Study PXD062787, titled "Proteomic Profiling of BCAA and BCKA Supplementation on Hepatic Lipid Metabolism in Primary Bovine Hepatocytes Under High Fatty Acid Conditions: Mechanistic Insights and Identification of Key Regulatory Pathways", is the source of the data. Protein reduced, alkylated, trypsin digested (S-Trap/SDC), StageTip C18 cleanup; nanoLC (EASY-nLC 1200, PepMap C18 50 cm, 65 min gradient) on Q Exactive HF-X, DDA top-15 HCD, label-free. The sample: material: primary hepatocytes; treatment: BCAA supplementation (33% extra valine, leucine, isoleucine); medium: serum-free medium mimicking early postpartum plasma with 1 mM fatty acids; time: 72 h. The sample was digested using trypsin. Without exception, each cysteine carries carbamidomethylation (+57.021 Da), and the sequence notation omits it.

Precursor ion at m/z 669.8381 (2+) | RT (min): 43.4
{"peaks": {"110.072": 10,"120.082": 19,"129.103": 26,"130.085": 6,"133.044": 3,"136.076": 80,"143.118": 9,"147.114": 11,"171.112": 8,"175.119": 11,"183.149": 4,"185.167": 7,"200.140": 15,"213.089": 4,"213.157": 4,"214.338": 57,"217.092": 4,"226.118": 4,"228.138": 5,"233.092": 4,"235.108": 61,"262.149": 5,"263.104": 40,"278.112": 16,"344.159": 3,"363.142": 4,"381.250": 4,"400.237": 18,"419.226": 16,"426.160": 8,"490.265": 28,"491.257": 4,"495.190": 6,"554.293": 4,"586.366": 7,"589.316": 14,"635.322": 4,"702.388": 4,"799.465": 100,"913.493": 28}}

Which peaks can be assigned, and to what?
147.114 [y1] | 419.226 [y4] | 490.265 [y5] | 799.465 [y8] | 400.237 [y8++] | 913.493 [y9] | 263.104 [b2] | 426.160 [b3] | 129.103 [y1-H2O] | 130.085 [y1-NH3] | 235.108 [a2] | 143.118 [VA-CO internal] | 171.112 [VA internal] | 278.112 [YN internal] | 344.159 [ASGQ internal] | 381.250 [PLVA internal] | 120.082 [F immonium] | 136.076 [Y immonium]

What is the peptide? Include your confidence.
DFYNPLVASGQK
Reliability: 0.99

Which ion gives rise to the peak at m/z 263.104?
The signal at m/z 263.104 corresponds to b2, namely the first 2 residues (DF), charge 1+.

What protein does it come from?
Claudin-4 (CLDN4, Q6BBL6), residues 146 to 157.